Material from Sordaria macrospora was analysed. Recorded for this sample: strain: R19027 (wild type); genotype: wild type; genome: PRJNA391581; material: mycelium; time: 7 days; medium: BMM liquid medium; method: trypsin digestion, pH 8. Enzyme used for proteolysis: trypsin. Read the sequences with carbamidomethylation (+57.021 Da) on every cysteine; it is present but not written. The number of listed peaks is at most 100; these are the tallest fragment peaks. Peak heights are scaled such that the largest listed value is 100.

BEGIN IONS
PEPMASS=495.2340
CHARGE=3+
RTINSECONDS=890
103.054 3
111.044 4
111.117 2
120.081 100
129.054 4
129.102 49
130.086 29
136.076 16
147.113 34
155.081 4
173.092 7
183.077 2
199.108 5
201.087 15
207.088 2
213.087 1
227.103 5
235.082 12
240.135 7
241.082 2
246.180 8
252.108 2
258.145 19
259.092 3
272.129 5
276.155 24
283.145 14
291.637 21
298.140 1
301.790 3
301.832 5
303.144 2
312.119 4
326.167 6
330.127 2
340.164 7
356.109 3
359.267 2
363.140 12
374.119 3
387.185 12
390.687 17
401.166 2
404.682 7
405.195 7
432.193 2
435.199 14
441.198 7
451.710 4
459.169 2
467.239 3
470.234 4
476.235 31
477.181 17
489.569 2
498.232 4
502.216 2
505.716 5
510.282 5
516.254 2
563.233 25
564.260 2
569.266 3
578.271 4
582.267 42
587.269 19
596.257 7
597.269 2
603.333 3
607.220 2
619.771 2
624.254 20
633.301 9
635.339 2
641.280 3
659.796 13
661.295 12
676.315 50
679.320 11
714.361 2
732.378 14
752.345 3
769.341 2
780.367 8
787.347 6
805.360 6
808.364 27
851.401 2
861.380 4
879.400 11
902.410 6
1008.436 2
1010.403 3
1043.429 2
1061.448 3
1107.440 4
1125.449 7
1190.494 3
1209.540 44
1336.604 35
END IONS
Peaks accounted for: [(147.11, "y_1+ +K"), (276.16, "y_2+ +E"), (405.20, "y_3+ +E"), (476.24, "y_4+ +A"), (303.14, "y_5++ +E"), (676.32, "y_6+ +A"), (805.36, "y_7+ +E"), (902.41, "y_8+ +P"), (451.71, "y_8++"), (587.27, "y_10++ +RD"), (1336.60, "y_11+ +Y"), (467.24, "b_3+ +FYR"), (582.27, "b_4+ +D"), (291.64, "b_4++"), (679.32, "b_5+ +P"), (340.16, "b_5++"), (808.36, "b_6+ +E"), (404.68, "b_6++"), (879.40, "b_7+ +A"), (1008.44, "b_8+ +E"), (129.10, "y_1-H2O+"), (130.09, "y_1-NH3+"), (258.15, "y_2-H2O+"), (387.19, "y_3-H2O+"), (787.35, "y_7-H2O+"), (578.27, "y_10-H2O++"), (659.80, "y_11-H2O++"), (564.26, "b_4-H2O+"), (861.38, "b_7-H2O+"), (596.26, "b_10-NH3++"), (283.15, "a_2+"), (780.37, "a_6+"), (851.40, "a_7+"), (173.09, "internal-EA-CO"), (183.08, "internal-EA-H2O"), (199.11, "internal-PE-CO"), (201.09, "internal-EA"), (213.09, "internal-DP"), (227.10, "internal-PE"), (241.08, "internal-EE-H2O"), (259.09, "internal-EE"), (298.14, "internal-PEA"), (312.12, "internal-EAE-H2O"), (330.13, "internal-EAE"), (401.17, "internal-EAEA"), (435.20, "internal-YRD"), (459.17, "internal-EAEE"), (498.23, "internal-RDPE"), (120.08, "immonium F"), (136.08, "immonium Y")]
Peptide call: FYRDPEAEAEEK, 90%
Molecular formula: C65H94N16O24
Precursor mass error: +11.8 ppm
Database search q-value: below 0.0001
Protein: Small ribosomal subunit protein uS2 (RPS0, A0A8S8ZKC6)
Location: 206-217
Residues the ladder does not order: none